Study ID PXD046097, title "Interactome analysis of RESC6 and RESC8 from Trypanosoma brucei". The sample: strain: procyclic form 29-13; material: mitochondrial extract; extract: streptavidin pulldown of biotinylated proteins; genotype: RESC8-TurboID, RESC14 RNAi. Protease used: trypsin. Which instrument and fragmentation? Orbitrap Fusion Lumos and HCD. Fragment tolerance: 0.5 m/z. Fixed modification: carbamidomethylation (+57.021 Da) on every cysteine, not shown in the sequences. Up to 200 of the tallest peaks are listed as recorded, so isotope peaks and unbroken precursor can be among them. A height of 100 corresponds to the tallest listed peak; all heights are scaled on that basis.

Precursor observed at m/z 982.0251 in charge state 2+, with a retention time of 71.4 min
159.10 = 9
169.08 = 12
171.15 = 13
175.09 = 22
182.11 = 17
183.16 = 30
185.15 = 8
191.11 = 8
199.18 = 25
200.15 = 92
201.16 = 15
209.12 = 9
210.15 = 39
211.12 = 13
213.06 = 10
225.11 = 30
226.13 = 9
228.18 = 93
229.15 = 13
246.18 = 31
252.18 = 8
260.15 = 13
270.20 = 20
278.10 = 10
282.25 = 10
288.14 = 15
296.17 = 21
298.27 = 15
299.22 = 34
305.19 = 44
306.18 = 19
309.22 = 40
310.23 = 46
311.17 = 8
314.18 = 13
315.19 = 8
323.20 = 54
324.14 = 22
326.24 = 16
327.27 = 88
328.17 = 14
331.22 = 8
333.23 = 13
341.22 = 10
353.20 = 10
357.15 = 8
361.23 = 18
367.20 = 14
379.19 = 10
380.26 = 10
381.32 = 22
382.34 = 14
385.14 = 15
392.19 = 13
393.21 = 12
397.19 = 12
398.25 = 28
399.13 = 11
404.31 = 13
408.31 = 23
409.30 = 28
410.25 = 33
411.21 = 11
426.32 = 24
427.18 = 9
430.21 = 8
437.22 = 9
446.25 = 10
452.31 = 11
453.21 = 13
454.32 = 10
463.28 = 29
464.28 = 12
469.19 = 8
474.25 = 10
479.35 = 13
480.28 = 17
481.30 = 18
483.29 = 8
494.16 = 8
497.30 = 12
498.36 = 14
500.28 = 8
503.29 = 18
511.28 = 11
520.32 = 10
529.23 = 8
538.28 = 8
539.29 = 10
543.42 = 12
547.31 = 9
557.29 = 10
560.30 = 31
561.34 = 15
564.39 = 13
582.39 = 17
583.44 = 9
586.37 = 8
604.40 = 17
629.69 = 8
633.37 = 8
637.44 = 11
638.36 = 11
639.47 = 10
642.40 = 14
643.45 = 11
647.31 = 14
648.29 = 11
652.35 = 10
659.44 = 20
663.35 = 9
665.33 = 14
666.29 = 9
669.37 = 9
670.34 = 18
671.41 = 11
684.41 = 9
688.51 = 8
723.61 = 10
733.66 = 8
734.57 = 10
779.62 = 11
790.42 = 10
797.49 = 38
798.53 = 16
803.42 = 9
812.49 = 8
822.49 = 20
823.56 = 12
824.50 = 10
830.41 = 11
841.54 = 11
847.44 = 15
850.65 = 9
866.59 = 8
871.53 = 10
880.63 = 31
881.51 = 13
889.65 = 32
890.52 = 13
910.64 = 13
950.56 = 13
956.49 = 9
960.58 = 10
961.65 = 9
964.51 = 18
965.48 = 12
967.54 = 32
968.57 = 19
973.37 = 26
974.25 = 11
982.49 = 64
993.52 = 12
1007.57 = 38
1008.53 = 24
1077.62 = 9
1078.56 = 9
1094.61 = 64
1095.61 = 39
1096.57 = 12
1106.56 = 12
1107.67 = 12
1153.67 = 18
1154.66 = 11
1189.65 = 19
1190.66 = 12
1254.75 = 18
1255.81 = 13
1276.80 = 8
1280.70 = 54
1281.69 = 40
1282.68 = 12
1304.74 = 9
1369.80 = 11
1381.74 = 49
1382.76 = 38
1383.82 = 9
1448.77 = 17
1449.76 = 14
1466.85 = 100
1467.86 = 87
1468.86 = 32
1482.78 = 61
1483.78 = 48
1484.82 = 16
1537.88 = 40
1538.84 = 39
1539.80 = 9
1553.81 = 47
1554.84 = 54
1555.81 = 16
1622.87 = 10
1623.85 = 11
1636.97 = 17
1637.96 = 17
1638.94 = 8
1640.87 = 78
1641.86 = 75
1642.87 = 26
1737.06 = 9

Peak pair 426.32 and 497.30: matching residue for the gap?
Gap 70.98: alanine (A), residue mass 71.04.

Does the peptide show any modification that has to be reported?
No, none to report.

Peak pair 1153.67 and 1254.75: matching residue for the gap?
Gap 101.08: threonine (T), residue mass 101.05.

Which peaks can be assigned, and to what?
260.15 -> y2, 361.23 -> y3, 474.25 -> y4, 637.44 -> y5, 797.49 -> y6, 910.64 -> y7, 967.54 -> y8, 1153.67 -> y9, 1254.75 -> y10, 1369.80 -> y11, 1466.85 -> y12, 1537.88 -> y13, 1636.97 -> y14, 228.18 -> b2, 327.27 -> b3, 426.32 -> b4, 497.30 -> b5, 210.15 -> b2-18, 309.22 -> b3-18, 310.23 -> b3-17, 408.31 -> b4-18, 409.30 -> b4-17, 479.35 -> b5-18, 480.28 -> b5-17, 200.15 -> a2, 299.22 -> a3, 398.25 -> a4, 469.19 -> a5, 973.37 -> prec-18^2, 159.10 -> imm(W), 427.18 -> b4 isotope, 798.53 -> y6 isotope, 968.57 -> y8 isotope, 1154.66 -> y9 isotope, 1255.81 -> y10 isotope, 1467.86 -> y12 isotope, 1538.84 -> y13 isotope, 1637.96 -> y14 isotope

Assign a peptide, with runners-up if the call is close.
* QVVVAPDTWGICYLTLK [almost certain, 99%]